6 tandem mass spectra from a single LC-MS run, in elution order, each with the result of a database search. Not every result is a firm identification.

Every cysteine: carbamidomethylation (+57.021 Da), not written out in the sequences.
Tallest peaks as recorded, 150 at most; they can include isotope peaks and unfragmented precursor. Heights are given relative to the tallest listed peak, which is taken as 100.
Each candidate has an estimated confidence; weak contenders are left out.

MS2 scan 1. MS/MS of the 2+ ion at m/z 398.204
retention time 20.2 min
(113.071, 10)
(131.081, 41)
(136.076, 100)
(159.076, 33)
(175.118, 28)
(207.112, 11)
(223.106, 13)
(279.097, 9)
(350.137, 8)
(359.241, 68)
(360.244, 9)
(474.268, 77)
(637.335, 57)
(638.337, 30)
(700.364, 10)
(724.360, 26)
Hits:
1. ASYDAIR | probable
Modified residues: none; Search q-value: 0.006
Peak labels: y1 (175.118), y3 (359.241), y4 (474.268), y5 (637.335), y6 (724.360), b2 (159.076), a2 (131.081), internal YD (279.097), internal YDA (350.137), imm(Y) (136.076), y3 isotope (360.244), y5 isotope (638.337)

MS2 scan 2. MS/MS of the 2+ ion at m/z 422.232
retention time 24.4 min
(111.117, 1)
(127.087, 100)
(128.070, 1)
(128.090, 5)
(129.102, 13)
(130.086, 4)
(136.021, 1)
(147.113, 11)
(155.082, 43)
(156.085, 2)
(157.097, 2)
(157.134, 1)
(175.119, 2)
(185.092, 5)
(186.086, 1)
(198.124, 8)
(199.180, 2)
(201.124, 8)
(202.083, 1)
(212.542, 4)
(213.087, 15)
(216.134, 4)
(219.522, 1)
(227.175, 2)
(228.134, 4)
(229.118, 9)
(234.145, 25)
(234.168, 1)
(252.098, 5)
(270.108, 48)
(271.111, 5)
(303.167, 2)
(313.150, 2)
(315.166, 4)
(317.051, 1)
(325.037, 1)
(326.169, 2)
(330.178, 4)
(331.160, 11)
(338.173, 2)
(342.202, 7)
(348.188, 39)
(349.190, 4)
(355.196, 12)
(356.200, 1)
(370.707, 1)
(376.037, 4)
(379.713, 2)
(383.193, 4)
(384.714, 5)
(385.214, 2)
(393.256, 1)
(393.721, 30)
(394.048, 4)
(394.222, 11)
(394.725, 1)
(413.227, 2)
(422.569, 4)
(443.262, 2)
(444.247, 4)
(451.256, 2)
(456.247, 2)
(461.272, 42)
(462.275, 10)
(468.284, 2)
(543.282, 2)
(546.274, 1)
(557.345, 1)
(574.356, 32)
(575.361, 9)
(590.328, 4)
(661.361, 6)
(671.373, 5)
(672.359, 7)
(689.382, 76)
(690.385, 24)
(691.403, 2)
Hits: no confident match

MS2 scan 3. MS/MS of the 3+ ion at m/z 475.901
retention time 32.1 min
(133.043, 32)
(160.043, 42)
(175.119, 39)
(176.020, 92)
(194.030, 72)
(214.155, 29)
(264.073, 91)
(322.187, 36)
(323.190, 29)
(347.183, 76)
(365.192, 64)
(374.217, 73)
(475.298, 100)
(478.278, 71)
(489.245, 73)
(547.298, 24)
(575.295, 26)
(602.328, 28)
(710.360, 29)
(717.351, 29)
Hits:
1. HVQLCADLDAQR | confident
Modified residues: only the fixed ones; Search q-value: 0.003
Peak labels: y1 (175.119), y3 (374.217), y4 (489.245), y5 (602.328), y6 (717.351), b3 (365.192), b4 (478.278), b3-18 (347.183), imm(C(cam)) (133.043)

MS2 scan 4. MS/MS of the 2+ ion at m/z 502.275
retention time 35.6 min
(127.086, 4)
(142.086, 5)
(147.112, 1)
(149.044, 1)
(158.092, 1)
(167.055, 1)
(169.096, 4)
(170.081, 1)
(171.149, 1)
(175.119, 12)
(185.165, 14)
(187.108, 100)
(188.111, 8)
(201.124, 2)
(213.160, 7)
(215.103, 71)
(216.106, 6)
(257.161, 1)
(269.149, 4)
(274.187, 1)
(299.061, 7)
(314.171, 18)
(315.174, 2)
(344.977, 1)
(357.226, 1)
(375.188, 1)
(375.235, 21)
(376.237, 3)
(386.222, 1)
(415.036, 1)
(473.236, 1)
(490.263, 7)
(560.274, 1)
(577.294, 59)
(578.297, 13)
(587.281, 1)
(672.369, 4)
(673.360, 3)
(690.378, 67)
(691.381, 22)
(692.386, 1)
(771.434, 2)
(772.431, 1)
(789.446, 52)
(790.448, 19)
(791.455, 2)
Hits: unidentified

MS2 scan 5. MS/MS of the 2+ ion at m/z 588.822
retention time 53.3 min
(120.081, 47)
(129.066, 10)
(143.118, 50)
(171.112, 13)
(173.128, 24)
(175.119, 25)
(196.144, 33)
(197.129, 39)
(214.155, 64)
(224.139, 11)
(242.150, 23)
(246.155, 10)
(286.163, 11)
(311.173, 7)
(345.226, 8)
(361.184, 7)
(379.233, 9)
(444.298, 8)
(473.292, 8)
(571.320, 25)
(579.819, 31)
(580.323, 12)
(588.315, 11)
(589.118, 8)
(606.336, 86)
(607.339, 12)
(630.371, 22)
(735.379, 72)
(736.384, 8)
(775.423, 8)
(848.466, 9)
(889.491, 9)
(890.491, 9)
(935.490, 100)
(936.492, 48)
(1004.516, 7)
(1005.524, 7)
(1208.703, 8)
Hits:
1. QISLEGGFVAR | confident
Modified residues: none; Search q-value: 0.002
Peak labels: y1 (175.119), y2 (246.155), y3 (345.226), y6 (606.336), y7 (735.379), y8 (848.466), y9 (935.490), b2 (242.150), b5 (571.320), b2-18 (224.139), b3-18 (311.173), a2 (214.155), p-18^2+ (579.819), internal VA-28 (143.118), internal VA (171.112), imm(F) (120.081), p-18^2+ isotope (580.323), y6 isotope (607.339), y7 isotope (736.384), y9 isotope (936.492)

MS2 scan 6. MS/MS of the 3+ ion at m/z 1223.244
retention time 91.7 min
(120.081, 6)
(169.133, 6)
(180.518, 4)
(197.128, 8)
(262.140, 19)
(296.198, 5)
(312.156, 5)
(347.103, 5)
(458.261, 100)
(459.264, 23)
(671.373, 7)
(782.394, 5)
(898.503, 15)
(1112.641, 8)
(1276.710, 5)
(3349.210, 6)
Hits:
1. VGDYGTSPDIYYSFPVVCADGEYTIVQNVPVDK | possible
Peak labels: y2 (262.140), y4 (458.261), y6 (671.373), y8 (898.503), y10 (1112.641), internal PV-28 (169.133), internal PV (197.128), internal PVV (296.198), internal PVD (312.156), internal CAD (347.103), imm(F) (120.081), y4 isotope (459.264)

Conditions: The proteins packaged in purified particles of medusavirus, a large DNA virus from hot spring water that infects Acanthamoeba, were identified. A single shotgun proteomics run of the purified virions was acquired. Recorded for this sample: organism: Medusavirus; material: purified virus particles; extract: whole virion proteins, tryptic digest; genome: AP018495. The peptides come from proteins digested with trypsin. Note that the instrument was Q Exactive Plus.